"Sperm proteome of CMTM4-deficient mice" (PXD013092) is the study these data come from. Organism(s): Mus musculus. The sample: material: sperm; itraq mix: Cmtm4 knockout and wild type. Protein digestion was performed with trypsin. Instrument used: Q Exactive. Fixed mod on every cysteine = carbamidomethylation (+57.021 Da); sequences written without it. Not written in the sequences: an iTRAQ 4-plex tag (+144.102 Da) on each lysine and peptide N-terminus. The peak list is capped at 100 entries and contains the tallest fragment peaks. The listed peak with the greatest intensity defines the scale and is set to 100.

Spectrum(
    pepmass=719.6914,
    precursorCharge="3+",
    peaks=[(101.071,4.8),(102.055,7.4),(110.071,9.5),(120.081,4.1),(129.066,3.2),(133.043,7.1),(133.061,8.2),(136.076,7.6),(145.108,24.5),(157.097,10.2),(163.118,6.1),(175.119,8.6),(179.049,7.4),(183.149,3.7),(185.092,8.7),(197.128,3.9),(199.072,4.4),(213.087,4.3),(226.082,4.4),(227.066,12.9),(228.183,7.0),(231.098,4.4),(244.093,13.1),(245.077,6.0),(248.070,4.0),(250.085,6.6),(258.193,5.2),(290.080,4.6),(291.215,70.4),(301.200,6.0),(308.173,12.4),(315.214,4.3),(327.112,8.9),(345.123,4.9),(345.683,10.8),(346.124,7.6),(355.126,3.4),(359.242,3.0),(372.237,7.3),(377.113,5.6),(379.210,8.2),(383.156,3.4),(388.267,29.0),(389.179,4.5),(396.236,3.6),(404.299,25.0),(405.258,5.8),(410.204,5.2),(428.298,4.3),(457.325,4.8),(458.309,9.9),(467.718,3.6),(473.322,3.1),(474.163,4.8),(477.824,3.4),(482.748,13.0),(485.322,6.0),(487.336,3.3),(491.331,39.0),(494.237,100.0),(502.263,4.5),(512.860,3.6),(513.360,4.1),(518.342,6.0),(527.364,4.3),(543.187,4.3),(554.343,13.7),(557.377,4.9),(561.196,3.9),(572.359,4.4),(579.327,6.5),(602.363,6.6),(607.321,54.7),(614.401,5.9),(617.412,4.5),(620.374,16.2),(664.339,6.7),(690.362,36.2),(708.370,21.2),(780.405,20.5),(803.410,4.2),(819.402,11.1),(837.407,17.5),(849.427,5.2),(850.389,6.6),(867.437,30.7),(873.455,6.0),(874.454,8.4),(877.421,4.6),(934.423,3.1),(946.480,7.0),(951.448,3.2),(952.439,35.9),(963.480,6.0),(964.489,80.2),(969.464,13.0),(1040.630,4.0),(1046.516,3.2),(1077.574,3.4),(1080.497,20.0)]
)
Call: YADLTEDQLPSCESLK, 99%
Mods: only the fixed ones
Calculated monoisotopic mass: 2156.0551 Da
Error: -1.3 ppm
Species: Mus musculus
Neutral mass: 2156.052 Da
Peak assignments: immonium Q 101.071 | immonium E 102.055 | immonium C(cam) 133.043 | immonium Y 136.076 | whole tag 145.108 | internal-PS-CO 157.097 | internal-PS 185.092 | internal-TE-H2O 213.087 | internal-ED-H2O 227.066 | internal-TE 231.098 | internal-DQ 244.093 | internal-ED 245.077 | internal-SC 248.070 | internal-CE 290.080 | y1 291.215 | b1 308.173 | internal-PSC-H2O 327.112 | internal-PSC 345.123 | internal-TED 346.124 | internal-SCE 377.113 | b2 379.210 | y2 404.299 | y3-H2O 473.322 | internal-PSCE 474.163 | y7^2 482.748 | y3 491.331 | b3 494.237 | internal-PSCES 561.196 | a4 579.327 | y4-H2O 602.363 | b4 607.321 | y4 620.374 | b5-H2O 690.362 | b5 708.370 | y5 780.405 | b6-H2O 819.402 | b6 837.407 | y6-H2O 849.427 | y6 867.437 | b7-H2O 934.423 | y7-H2O 946.480 | b7 952.439 | y7 964.489 | y8 1077.574 | b8 1080.497